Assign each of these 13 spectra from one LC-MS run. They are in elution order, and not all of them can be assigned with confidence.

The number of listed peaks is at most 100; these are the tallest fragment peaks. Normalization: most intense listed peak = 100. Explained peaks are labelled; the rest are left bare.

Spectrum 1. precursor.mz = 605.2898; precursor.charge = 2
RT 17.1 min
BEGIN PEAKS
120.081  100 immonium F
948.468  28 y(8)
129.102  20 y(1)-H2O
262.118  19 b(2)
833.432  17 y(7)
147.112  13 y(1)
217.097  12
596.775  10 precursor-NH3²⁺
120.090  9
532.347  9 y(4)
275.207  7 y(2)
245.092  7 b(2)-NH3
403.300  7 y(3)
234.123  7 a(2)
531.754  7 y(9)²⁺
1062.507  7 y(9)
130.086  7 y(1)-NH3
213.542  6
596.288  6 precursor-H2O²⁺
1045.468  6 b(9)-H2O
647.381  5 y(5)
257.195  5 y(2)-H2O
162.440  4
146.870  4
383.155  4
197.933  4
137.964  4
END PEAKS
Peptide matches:
  FNDGT[Formyl]DEKKK (prob. 85%)

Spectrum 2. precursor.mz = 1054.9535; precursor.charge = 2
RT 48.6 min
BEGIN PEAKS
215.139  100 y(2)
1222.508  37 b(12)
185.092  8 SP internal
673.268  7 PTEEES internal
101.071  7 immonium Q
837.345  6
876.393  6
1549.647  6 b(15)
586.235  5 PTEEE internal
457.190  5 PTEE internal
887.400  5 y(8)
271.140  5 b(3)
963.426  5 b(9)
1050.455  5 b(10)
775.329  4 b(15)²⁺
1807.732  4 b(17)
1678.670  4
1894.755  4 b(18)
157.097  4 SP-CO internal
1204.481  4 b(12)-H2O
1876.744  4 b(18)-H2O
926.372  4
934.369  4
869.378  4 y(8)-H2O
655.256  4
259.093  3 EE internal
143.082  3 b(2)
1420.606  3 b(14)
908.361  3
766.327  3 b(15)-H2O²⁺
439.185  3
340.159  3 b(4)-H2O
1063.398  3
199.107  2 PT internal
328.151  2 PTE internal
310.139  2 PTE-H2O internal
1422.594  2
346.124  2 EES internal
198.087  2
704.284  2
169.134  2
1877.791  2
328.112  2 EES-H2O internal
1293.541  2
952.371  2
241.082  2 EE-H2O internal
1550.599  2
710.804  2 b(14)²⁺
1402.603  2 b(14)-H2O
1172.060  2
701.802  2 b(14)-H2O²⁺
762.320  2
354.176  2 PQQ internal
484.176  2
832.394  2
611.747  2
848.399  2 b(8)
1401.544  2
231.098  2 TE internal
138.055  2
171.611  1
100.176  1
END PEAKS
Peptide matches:
  AAQSPQQHS[Formyl]SGDPTEEESPV (prob. 75%)
  AAQS[Formyl]PQQHSSGDPTEEESPV (prob. 5%)

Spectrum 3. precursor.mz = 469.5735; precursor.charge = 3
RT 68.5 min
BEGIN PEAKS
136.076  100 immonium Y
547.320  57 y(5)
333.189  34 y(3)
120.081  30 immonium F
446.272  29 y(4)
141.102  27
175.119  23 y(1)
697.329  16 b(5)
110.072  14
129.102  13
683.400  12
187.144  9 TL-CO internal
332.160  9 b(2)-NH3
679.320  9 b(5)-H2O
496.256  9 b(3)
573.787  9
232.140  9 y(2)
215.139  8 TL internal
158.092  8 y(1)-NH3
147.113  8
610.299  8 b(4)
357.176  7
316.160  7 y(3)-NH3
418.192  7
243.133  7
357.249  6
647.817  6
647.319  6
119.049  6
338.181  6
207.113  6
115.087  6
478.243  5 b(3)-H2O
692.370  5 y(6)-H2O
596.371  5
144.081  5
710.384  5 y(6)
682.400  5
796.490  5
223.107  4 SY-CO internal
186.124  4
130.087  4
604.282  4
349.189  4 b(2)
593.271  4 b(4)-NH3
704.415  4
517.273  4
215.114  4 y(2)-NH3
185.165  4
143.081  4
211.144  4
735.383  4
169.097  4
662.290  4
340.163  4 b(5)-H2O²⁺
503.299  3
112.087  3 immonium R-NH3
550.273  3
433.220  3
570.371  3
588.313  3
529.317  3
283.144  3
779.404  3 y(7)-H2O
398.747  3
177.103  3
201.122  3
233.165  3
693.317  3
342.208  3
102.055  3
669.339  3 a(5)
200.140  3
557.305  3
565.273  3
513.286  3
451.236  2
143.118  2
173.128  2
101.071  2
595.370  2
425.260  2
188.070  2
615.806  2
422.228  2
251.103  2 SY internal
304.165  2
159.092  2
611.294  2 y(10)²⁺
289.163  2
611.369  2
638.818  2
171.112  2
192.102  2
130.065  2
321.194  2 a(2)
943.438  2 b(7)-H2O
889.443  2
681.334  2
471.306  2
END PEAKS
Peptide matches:
  K[Carbamidomethyl]YFNSYTLTGR (prob. 60%)
  [Carbamidomethyl]-KYFNSYTLTGR (prob. 30%)

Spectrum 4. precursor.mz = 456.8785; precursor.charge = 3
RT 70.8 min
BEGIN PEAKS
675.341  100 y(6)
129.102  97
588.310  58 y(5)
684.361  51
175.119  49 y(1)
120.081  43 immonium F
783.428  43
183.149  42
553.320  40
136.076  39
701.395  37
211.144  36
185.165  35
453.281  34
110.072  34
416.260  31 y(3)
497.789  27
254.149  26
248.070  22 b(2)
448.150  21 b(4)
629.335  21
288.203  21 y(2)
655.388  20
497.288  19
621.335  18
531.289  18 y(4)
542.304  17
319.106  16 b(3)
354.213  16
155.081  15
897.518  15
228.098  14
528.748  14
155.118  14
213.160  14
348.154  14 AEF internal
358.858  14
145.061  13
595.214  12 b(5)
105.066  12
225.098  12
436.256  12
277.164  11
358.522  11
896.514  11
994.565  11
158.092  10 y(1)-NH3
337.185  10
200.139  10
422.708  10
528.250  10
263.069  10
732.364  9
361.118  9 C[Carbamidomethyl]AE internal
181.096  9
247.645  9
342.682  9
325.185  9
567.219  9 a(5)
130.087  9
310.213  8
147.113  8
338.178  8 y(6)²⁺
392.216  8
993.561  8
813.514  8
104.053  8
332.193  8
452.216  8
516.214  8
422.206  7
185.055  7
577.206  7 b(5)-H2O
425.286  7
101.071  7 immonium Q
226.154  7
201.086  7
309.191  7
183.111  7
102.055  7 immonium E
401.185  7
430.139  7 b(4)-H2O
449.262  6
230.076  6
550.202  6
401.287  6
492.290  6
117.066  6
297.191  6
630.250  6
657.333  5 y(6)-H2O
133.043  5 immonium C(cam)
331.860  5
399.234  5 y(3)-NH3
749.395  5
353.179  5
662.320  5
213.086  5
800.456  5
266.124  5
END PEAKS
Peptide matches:
  SC[Carbamidomethyl]AEFVSGS[Formyl]QLR (prob. 90%)

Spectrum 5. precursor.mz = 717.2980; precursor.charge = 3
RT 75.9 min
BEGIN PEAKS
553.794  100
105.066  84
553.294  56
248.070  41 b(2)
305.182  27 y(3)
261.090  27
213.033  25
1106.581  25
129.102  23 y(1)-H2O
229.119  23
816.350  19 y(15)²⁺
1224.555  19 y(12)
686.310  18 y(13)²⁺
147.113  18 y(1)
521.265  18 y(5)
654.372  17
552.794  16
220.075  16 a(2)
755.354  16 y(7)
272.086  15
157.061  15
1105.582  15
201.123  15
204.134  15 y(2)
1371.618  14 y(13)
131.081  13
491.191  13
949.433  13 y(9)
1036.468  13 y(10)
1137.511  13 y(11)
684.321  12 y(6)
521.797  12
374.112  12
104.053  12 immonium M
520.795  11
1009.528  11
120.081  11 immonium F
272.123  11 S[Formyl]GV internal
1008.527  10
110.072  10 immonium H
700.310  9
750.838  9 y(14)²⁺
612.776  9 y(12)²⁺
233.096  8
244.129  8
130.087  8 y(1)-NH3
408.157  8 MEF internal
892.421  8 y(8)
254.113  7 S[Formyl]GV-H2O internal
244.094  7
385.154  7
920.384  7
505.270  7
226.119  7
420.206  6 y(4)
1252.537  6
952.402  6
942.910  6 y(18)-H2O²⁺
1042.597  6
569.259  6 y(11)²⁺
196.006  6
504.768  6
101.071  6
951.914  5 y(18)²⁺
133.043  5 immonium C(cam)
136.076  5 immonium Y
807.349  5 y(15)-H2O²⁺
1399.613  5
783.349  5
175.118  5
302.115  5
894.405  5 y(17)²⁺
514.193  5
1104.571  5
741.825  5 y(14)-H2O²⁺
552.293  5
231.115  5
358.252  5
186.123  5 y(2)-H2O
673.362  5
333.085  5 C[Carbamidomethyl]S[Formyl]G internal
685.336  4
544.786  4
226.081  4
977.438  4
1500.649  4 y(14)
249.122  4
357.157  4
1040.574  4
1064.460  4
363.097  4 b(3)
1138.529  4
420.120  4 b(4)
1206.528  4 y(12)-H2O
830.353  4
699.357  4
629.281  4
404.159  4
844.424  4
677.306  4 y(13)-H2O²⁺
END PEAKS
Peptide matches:
  SC[Carbamidomethyl]S[Formyl]GVMEFSTSGHAYTDTGK (prob. 90%)

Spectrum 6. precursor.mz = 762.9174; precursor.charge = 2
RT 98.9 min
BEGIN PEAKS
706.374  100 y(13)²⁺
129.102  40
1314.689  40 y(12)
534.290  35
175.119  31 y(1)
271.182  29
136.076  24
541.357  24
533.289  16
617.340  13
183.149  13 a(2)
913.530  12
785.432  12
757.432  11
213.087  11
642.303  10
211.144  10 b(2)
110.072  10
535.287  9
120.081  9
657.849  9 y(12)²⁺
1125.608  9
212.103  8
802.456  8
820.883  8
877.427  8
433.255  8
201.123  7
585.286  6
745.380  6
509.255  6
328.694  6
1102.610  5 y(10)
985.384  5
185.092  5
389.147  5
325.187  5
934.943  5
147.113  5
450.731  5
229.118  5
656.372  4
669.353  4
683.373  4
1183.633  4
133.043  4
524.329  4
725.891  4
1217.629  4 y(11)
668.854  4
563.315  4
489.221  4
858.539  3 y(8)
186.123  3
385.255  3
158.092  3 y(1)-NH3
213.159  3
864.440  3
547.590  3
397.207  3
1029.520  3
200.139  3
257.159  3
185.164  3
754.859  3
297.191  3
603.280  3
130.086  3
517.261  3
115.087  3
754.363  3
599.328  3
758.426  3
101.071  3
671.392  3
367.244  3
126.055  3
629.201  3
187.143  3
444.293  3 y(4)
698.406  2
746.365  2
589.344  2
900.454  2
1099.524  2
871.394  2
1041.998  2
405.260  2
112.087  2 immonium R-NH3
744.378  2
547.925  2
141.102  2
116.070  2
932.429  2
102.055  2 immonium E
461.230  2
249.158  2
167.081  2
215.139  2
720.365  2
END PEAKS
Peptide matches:
  IPPDS[Formyl]ETTLVLVGR (prob. 80%)

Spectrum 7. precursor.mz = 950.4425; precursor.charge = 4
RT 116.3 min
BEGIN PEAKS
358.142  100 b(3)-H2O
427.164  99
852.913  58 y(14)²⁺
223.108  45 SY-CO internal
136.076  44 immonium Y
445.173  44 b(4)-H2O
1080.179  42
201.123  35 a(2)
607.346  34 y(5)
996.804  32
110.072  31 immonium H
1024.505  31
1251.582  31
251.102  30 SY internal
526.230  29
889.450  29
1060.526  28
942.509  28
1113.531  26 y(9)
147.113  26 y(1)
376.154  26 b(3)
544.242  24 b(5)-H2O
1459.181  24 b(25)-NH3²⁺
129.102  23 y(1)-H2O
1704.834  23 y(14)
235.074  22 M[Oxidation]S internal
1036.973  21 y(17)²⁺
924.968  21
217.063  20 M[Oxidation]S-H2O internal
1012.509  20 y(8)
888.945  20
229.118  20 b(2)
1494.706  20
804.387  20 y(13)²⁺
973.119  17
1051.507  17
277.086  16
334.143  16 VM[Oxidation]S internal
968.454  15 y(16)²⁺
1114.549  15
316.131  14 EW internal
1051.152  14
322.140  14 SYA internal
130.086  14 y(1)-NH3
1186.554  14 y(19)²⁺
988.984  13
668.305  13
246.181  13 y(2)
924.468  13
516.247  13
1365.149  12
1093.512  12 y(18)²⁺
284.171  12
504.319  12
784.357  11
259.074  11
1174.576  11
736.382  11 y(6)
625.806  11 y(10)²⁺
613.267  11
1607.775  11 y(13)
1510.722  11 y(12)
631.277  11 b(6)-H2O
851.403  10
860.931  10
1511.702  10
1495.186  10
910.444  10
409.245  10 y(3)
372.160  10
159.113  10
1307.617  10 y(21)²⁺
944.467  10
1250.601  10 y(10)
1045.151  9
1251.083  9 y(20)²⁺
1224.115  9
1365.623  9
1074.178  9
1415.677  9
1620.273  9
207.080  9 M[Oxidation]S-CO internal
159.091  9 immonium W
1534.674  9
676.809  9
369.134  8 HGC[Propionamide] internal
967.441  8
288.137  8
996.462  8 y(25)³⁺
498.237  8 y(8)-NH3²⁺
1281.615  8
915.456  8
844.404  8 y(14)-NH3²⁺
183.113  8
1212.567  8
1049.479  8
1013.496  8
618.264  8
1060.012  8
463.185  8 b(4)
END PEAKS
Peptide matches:
  EVM[Oxidation]SVSYASTNLEWLHGC[Propionamide]PPPYHTFEEPTYVK (prob. 70%)

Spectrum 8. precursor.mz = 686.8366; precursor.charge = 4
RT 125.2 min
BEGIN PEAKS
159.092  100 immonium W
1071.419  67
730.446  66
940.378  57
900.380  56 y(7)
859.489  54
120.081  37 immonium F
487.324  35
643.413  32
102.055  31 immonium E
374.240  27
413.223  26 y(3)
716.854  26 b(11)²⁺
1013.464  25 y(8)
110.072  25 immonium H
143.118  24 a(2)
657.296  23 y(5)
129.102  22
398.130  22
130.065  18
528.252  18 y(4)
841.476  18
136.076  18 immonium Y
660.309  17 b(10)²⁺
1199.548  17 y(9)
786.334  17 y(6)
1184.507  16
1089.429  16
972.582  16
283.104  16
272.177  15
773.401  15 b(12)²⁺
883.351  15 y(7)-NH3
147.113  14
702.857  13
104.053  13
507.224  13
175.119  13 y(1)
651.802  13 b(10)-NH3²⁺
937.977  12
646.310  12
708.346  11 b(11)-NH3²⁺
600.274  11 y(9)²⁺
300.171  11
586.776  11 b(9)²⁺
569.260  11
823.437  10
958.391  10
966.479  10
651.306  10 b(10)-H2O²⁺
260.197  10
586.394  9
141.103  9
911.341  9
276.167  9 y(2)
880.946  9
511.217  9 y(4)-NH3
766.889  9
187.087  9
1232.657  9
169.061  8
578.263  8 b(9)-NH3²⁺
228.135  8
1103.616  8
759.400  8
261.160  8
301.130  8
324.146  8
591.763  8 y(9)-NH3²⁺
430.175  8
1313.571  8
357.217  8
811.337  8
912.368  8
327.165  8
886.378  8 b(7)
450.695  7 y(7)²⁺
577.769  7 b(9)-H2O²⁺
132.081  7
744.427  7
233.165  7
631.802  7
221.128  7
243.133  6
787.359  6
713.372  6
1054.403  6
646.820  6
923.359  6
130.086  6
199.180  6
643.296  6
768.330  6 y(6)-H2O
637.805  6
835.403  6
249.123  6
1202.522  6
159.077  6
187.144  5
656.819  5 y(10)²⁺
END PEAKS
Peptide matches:
  GIWHNYDK[Carbamidomethyl]TFLIWINEEDHTR (prob. 55%)
  [Carbamidomethyl]-GIWHNYDKTFLIWINEEDHTR (prob. 10%)
  GIWH[Carbamidomethyl]NYDKTFLIWINEEDHTR (prob. 5%)

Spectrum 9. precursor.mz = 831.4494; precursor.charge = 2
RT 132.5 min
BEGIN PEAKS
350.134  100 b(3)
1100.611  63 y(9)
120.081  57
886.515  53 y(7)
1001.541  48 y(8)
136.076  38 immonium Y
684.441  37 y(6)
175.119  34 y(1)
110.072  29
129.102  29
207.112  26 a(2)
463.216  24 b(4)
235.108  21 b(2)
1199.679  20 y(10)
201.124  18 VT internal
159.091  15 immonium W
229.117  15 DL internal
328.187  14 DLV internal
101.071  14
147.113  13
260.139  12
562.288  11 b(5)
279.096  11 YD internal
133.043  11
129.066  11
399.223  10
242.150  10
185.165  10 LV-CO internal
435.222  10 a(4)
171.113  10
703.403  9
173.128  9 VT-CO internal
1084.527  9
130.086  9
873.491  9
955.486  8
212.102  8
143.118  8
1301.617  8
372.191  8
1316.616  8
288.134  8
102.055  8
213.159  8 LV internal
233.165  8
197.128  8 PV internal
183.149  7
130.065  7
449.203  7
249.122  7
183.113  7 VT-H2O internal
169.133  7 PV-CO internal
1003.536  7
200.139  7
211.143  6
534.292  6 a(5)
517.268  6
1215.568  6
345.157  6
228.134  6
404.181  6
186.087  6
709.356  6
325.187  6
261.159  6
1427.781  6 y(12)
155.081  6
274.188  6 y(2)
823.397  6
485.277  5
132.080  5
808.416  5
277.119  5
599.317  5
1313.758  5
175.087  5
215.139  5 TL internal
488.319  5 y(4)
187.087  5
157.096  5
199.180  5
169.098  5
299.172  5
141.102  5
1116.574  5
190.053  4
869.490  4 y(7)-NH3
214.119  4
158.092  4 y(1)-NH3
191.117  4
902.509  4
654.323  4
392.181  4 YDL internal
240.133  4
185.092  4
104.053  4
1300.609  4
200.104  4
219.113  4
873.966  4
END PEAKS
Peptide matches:
  AYDLVVDW[Oxidation]PVTLVR (prob. 75%)

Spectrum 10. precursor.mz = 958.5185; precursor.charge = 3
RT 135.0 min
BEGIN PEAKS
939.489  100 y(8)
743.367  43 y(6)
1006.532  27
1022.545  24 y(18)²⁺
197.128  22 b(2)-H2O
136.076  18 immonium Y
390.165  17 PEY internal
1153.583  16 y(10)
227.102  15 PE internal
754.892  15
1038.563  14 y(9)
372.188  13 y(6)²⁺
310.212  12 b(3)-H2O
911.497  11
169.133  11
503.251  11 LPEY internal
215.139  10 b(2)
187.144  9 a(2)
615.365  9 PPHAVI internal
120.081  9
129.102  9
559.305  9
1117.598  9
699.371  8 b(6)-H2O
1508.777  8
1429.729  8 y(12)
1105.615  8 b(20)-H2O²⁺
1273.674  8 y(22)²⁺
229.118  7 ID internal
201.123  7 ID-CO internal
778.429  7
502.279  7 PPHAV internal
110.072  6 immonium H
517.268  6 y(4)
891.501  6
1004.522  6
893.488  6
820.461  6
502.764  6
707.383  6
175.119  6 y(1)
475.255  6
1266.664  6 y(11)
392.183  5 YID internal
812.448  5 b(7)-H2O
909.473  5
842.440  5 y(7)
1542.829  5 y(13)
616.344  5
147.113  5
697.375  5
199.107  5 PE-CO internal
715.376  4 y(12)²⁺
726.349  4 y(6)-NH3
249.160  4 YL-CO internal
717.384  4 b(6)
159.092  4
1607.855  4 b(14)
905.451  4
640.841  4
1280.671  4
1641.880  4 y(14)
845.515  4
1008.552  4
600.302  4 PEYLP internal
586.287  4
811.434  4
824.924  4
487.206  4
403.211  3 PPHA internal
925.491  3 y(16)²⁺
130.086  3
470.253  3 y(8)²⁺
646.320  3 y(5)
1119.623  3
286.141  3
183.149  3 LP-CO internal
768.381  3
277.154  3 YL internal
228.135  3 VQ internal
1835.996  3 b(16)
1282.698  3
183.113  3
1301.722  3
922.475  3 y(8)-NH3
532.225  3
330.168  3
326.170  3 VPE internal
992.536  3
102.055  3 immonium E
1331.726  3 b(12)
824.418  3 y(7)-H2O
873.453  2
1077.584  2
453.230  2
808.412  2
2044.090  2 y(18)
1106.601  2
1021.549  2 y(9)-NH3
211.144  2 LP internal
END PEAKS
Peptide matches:
  LTLPEYLPPHAVIYIDVPVPEVQS[Formyl]R (prob. 85%)

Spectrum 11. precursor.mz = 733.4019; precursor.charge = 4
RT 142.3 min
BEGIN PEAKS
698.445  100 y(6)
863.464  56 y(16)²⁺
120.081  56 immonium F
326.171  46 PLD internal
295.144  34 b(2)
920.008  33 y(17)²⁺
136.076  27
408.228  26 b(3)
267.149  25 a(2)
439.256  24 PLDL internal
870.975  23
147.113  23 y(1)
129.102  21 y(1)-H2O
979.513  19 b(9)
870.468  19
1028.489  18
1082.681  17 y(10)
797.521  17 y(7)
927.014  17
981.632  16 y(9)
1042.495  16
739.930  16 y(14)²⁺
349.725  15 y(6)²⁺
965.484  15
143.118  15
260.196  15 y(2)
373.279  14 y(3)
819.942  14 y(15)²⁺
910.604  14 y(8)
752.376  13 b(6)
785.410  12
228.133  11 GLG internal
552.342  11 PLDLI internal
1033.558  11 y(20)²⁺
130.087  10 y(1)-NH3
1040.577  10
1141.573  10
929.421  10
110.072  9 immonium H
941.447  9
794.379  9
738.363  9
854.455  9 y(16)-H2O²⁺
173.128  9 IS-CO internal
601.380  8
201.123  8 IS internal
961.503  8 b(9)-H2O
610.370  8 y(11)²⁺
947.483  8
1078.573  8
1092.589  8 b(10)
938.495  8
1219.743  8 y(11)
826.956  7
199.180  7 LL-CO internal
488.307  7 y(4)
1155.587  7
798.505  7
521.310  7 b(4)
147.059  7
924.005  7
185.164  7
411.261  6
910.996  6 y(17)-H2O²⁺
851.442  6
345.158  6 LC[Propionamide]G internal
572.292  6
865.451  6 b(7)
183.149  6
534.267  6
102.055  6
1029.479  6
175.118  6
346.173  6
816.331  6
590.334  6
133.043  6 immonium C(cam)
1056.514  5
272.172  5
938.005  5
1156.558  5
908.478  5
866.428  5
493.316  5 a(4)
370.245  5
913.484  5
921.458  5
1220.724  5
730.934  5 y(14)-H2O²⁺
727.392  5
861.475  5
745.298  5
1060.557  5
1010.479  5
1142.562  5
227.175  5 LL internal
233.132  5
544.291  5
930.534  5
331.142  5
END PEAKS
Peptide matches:
  FFLLC[Propionamide]GLGGIISC[Carbamidomethyl]GTTHTALVPLDLIK (prob. 70%)

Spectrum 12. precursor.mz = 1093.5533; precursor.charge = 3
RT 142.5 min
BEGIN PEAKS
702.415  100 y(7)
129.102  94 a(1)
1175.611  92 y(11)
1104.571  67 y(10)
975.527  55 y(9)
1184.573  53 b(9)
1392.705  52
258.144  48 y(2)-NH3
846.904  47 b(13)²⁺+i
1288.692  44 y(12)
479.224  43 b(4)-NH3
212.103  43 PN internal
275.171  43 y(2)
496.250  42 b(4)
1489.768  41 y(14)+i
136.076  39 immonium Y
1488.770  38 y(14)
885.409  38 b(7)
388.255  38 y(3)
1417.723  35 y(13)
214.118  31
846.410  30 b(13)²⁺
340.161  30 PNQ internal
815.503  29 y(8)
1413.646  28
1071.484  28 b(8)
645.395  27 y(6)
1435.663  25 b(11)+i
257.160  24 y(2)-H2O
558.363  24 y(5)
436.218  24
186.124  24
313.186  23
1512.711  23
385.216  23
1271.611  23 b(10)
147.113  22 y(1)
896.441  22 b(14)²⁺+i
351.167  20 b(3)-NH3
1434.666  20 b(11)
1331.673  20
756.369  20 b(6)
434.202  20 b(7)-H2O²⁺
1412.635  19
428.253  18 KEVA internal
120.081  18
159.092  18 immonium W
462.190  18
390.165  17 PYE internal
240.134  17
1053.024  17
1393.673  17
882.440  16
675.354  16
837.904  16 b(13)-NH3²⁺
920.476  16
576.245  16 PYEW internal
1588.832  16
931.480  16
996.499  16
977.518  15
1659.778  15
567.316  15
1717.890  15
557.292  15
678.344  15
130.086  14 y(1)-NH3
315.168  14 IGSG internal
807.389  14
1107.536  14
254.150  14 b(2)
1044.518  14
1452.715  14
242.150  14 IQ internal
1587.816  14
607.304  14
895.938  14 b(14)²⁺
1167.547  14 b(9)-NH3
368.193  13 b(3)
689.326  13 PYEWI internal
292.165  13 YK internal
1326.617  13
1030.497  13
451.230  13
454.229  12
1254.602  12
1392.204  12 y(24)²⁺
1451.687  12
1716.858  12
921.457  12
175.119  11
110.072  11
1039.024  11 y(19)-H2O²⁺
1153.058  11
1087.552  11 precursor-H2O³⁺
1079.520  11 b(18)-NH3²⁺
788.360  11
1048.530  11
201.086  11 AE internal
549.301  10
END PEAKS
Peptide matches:
  [Formyl]-KPNQPYEWISYKEVAELAEC[Carbamidomethyl]IGSGLIQK (prob. 65%)

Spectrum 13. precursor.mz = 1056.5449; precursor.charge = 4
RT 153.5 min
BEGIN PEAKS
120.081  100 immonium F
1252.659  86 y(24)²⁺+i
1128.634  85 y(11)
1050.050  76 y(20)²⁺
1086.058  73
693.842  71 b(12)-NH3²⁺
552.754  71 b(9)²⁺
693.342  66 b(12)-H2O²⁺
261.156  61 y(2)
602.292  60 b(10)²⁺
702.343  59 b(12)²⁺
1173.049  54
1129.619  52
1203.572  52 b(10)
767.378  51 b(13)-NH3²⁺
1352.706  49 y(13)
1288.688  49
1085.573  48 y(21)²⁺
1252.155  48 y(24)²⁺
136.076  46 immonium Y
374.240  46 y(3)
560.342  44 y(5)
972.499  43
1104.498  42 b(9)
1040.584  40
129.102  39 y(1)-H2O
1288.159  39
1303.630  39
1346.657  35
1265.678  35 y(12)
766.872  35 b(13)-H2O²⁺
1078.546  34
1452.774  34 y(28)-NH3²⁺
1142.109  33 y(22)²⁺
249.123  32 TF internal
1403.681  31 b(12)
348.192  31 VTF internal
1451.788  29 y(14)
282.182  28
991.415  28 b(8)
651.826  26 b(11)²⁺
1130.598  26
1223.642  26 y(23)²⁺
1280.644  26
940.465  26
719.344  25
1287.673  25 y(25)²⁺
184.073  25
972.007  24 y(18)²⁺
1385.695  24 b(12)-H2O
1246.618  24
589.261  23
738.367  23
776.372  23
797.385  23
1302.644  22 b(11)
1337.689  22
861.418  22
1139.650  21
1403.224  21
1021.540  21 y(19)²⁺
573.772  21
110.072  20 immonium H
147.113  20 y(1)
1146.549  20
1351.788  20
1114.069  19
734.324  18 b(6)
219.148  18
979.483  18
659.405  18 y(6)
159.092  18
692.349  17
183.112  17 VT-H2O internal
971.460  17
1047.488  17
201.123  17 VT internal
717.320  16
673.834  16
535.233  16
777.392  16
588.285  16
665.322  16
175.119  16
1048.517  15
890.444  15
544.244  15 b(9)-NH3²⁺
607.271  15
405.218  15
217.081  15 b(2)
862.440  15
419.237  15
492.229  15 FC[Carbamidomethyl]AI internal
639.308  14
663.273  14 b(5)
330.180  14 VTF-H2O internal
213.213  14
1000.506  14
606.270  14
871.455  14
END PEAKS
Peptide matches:
  SEC[Carbamidomethyl]TK[Carbamidomethyl]AEQLVVTFVAGYIAGVFC[Carbamidomethyl]AIVSHPADSVVSVLNK (prob. 70%)

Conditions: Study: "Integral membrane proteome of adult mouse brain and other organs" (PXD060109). Sample source (organism): Mus musculus. The sample: genotype: wild type; material: heart; extract: integral membrane fraction (carbonate-extracted); time: adult. Digestion enzyme: trypsin.